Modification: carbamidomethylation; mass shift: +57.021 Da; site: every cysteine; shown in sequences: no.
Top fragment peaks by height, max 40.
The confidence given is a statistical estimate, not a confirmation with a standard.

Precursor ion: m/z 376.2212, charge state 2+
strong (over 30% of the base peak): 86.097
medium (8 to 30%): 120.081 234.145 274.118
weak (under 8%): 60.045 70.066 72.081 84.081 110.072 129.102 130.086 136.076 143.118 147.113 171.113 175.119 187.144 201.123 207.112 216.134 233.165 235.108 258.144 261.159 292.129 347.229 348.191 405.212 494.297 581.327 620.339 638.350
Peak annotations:
y1 +K 147.113
y2 +S 234.145
y3 +L 347.229
y4 +F 494.297
y5 +S 581.327
y6 +G 638.350
b2 +LG 171.113
b3 +S 258.144
b4 +F 405.212
y1-H2O 129.102
y1-NH3 130.086
y2-H2O 216.134
y6-H2O 620.339
a2 143.118
int(LS) 201.123
int(SF-CO) 207.112
int(FL-CO) 233.165
int(SF) 235.108
int(FL) 261.159
int(GSF-H2O) 274.118
int(GSF) 292.129
int(SFL) 348.191
immonium S 60.045
immonium K-NH3 84.081
immonium L/I 86.097
immonium F 120.081
Possible sequences: {"LGSFLSK": "very high, 99%"}
Modifications: none
Formula: C35H58N8O10
Calculated mass: 750.4276 Da
Mass error: +0.3 ppm
Bonds covered: 6 of 6
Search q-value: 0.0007
Peptide ends: one end was not made by the enzyme

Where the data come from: Species of origin: Ovis aries. Recorded for this sample: strain: hair sheep. Protein digestion was performed with trypsin. Measured on Q Exactive Plus.